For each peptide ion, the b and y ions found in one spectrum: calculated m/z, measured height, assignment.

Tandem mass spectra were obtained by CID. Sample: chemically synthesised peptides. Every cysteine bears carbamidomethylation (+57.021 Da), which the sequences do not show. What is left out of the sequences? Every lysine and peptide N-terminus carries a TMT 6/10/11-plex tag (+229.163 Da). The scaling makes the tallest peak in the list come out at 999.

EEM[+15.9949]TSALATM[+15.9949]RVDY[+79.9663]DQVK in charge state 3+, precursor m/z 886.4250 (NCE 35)
1027.936: 999 [b15++]
603.403: 879 [y3]
848.908: 679 [b13++]
961.459: 609 [y5]
1141.500: 350 [b17++]
823.370: 340 [b5]
376.276: 330 [y1]
790.373: 250 [y10++]
791.394: 220 [b12++]
1076.486: 220 [y6]
1078.529: 220 [b8]
741.860: 190 [b11++]
736.339: 160 [b4]
718.430: 150 [y4]
970.423: 150 [b14++]
488.255: 140 [b2]
1085.510: 140 [y16++]
825.892: 130 [y11++]
1007.492: 120 [b7]
1091.965: 120 [b16++]
1175.555: 120 [y7]
475.344: 100 [y2]
739.849: 100 [y9++]
894.408: 100 [b6]
359.213: 90 [b1]
666.332: 70 [y8++]
1011.992: 60 [y15++]
1179.576: 60 [b9]
1150.031: 50 [y17++]
635.291: 40 [b3]
359.718: 30 [y4++]
538.747: 30 [y6++]
588.281: 30 [y7++]
917.952: 30 [y13++]
1331.656: 20 [y8]

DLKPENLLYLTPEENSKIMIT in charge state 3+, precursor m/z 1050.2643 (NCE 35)
1390.745: 999 [y10]
772.958: 923 [b9++]
880.024: 836 [b11++]
829.500: 825 [b10++]
691.426: 728 [b8++]
634.884: 304 [b7++]
1491.793: 250 [y11]
815.539: 163 [b3]
1393.301: 163 [b18++]
1158.130: 130 [b16++]
695.876: 119 [y10++]
578.342: 109 [b6++]
1604.877: 87 [y12]
1759.041: 87 [b11]
521.321: 76 [b5++]
1164.650: 76 [y8]
1381.846: 76 [b8]
921.564: 54 [y6]
1114.614: 54 [b15++]
1544.909: 54 [b9]
1657.993: 54 [b10]
1767.940: 54 [y13]
1035.607: 43 [y7]
1402.798: 43 [y20++]
345.197: 33 [b1]
746.400: 33 [y11++]
834.532: 33 [y5]
993.072: 33 [b13++]
1268.761: 33 [b7]
1293.692: 33 [y9]
1336.759: 33 [b17++]
408.273: 22 [b3++]
884.474: 22 [y13++]
997.558: 22 [y15++]
1057.593: 22 [b14++]
1155.677: 22 [b6]
1458.822: 22 [b19++]
458.281: 11 [b2]
802.942: 11 [y12++]

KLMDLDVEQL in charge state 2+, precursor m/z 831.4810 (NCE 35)
587.428: 999 [b1]
765.934: 772 [b9++]
701.904: 590 [b8++]
637.383: 340 [b7++]
700.512: 295 [b2]
946.580: 136 [b4]
1273.759: 136 [b7]
1402.802: 114 [b8]
530.335: 91 [b5++]
1174.691: 91 [b6]
1059.664: 45 [b5]
716.383: 23 [y6]

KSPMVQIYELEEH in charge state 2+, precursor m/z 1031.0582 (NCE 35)
767.939: 999 [b9++]
621.886: 339 [b7++]
703.418: 305 [b8++]
565.344: 254 [b6++]
1001.622: 203 [b5]
587.428: 169 [b1]
1242.764: 135 [b7]
819.352: 119 [y6]
1129.680: 119 [b6]
527.246: 102 [y4]
674.460: 102 [b2]
656.289: 85 [y5]
902.553: 85 [b4]
932.436: 85 [y7]
1405.828: 68 [b8]
1534.870: 68 [b9]
1906.040: 51 [b12]
410.180: 34 [y6++]
414.162: 34 [y3]
737.848: 34 [y12++]
1387.656: 34 [y11]
1647.954: 34 [b10]
1776.997: 34 [b11]
771.513: 17 [b3]
1060.495: 17 [y8]
1474.688: 17 [y12]

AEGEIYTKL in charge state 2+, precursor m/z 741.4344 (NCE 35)
675.887: 999 [b8++]
616.314: 509 [b4]
1052.619: 440 [y7]
753.471: 390 [y4]
866.555: 340 [y5]
430.250: 280 [b2]
590.407: 260 [y3]
729.398: 250 [b5]
1181.661: 210 [y8]
892.461: 190 [b6]
489.360: 180 [y2]
301.207: 120 [b1]
993.509: 120 [b7]
487.271: 80 [b3]
995.597: 70 [y6]
591.334: 50 [y8++]

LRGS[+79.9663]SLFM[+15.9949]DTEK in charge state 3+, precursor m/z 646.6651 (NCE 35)
608.310: 999 [y8++]
606.366: 410 [y3]
666.815: 310 [b9++]
535.784: 240 [b7++]
609.301: 220 [b8++]
721.393: 220 [y4]
376.276: 170 [y1]
505.318: 160 [y2]
462.249: 130 [b6++]
868.428: 100 [y5]
1015.497: 90 [y6]
343.254: 80 [b1]
781.860: 80 [b11++]
250.181: 30 [b2++]
362.191: 30 [b4++]
508.252: 30 [y6++]
717.339: 30 [b10++]
723.375: 30 [b4]
810.407: 30 [b5]
1215.613: 30 [y8]
405.707: 20 [b5++]
434.718: 20 [y5++]
499.355: 20 [b2]
556.377: 20 [b3]
923.491: 20 [b6]
1070.560: 20 [b7]
1128.581: 20 [y7]
278.692: 10 [b3++]
564.794: 10 [y7++]
691.809: 10 [y9++]
720.320: 10 [y10++]
798.371: 10 [y11++]

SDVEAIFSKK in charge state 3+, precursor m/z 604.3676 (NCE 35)
690.437: 999 [y8++]
576.381: 468 [y6++]
484.321: 427 [y4++]
432.229: 375 [b2]
376.276: 260 [y1]
660.340: 239 [b4]
718.414: 229 [b9++]
640.903: 198 [y7++]
731.377: 198 [b5]
747.950: 187 [y9++]
820.566: 166 [y3]
844.461: 166 [b6]
540.863: 156 [y5++]
410.786: 114 [y3++]
531.298: 114 [b3]
967.634: 104 [y4]
733.534: 52 [y2]
317.202: 42 [b1]
991.530: 42 [b7]
1078.562: 31 [b8]
188.642: 21 [y1++]
367.270: 21 [y2++]
1280.798: 21 [y7]
1080.718: 10 [y5]

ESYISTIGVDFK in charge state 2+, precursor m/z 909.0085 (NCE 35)
523.344: 999 [y2]
794.461: 589 [y5]
1294.673: 569 [b10]
1095.625: 380 [y8]
609.308: 360 [b3]
722.392: 360 [b4]
1023.556: 230 [b7]
638.371: 210 [y3]
809.424: 190 [b5]
446.245: 160 [b2]
1208.709: 160 [y9]
1080.578: 150 [b8]
1008.593: 140 [y7]
376.276: 120 [y1]
1179.646: 120 [b9]
359.213: 110 [b1]
1458.804: 90 [y11]
737.440: 70 [y4]
1371.772: 50 [y10]
1441.741: 40 [b11]
910.472: 20 [b6]